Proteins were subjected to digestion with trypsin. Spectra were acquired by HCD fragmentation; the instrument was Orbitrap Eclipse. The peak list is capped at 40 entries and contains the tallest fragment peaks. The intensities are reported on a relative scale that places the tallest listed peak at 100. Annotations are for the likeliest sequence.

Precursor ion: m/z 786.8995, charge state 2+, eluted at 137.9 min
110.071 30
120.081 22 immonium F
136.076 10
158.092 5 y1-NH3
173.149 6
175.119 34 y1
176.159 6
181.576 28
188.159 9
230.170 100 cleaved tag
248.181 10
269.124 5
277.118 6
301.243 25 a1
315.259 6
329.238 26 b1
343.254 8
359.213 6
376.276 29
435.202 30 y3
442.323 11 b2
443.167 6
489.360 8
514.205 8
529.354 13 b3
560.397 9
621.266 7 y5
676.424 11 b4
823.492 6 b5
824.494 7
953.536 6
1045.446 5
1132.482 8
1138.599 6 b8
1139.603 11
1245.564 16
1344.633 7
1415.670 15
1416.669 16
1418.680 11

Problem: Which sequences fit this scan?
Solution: [+229.1629]-VLSFFEADMER
ID confidence: very high, 99%

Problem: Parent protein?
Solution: KIF-binding protein (Kifbp, Q6ZPU9), residues 428 to 438.

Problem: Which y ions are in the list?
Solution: y1, y3 and y5.

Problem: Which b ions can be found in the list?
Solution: b1, b2, b3, b4, b5 and b8.

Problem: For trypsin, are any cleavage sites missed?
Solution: Missed cleavages: none.